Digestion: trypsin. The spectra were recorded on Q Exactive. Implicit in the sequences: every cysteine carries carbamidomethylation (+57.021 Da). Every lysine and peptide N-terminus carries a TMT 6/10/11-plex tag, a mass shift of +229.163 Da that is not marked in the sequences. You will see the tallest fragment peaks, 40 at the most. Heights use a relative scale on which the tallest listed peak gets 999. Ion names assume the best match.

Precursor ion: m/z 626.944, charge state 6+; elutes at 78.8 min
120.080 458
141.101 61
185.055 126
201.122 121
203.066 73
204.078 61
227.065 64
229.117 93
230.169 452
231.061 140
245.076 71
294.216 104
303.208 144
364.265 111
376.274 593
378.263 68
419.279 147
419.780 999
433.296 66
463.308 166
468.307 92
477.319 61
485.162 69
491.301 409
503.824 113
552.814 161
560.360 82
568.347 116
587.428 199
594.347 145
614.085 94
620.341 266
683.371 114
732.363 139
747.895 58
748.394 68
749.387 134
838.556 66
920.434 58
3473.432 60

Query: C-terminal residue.
Residue: lysine (K).

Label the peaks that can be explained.
376.274,y1 +K
491.301,y2 +D
620.341,y3 +E
749.387,y4 +E
587.428,b1 +K
294.216,b1(2+)
378.263,b3(2+) +PA
552.814,b6(2+) +T(ph)PA
732.363,b9(2+) +EDD
838.556,b4-98
419.780,b4-98(2+)
468.307,b5-98(2+)
503.824,b6-98(2+)
568.347,b7-98(2+)
683.371,b9-98(2+)
747.895,b10-98(2+)
920.434,b13-98(2+)
201.122,internal DI-28
203.066,internal DD-28
227.065,internal ED-18
229.117,internal DI
231.061,internal DD
245.076,internal ED
120.080,imm(F)
230.169,intact tag
748.394,b10-98(2+) M+1

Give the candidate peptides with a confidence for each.
1. KPAT(ph)PAEDDEDDDIDLFGS(ph)DNEEEDK - almost certain

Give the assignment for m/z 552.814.
m/z 552.814 represents b6(2+), namely the first 6 residues (KPATPA), charge 2+.

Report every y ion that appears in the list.
y1, y2, y3 and y4.

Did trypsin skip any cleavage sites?
No missed cleavages.